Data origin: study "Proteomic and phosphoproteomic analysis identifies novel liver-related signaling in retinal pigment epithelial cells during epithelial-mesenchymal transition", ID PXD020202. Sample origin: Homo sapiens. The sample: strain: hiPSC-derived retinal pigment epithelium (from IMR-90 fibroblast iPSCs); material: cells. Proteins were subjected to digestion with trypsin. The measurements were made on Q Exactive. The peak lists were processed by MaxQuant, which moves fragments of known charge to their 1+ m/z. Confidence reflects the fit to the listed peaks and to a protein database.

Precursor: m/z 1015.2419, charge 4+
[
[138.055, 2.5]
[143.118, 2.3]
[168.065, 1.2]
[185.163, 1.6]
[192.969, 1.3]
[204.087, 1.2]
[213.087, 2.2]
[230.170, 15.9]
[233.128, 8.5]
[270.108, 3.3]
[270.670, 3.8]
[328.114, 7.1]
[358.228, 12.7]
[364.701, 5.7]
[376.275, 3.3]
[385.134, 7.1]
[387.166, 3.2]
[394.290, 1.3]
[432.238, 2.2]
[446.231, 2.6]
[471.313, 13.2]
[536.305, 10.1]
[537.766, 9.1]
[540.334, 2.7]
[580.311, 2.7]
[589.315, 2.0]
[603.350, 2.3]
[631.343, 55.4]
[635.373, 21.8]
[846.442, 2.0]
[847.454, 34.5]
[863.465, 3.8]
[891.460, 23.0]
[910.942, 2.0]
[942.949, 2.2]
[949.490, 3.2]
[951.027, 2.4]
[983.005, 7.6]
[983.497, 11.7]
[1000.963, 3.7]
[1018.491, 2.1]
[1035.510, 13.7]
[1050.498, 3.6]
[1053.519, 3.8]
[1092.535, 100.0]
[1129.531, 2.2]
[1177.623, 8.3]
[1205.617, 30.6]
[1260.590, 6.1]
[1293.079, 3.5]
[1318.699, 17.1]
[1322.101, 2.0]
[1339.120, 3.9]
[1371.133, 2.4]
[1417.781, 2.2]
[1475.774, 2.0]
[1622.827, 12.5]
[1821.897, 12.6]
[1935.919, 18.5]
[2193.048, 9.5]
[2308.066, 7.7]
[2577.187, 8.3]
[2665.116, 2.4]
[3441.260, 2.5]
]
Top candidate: [TMT6plex]-QIC[Carbamidomethyl]PYGSGIIVGPDDSAVDM[Oxidation]DEC[Carbamidomethyl]K[TMT6plex]EPDVC[Carbamidomethyl]K[TMT6plex]
ID confidence: 0.99
Calculated mass: 4056.9397 Da
Matched intensity: 76%
Bonds covered: 15 of 29
Source protein: Fibrillin-1 (FBN1, P35555)
Location: 2109-2138
Stretches of unproven order: P4-Y5, G6-S7, G12-D19, M20-D21, E22-E25, P26-D27
Annotation:
internal PD 213.087
tag ion 230.170
internal GPD 270.108
internal PDD 328.114
b1 358.228
y1 376.275
internal GPDD 385.134
b2 471.313
y2 536.305
a3 603.350
b3 631.343
y3 635.373
y5 847.454
a5 863.465
b5 891.460
y11^2 942.949
b7-17 1018.491
b7 1035.510
b8 1092.535
a9 1177.623
b9 1205.617
b10 1318.699
b11 1417.781
y8-18 1475.774
y9 1622.827
y12-64 1935.919
y15-64 2193.048
y19-64 2577.187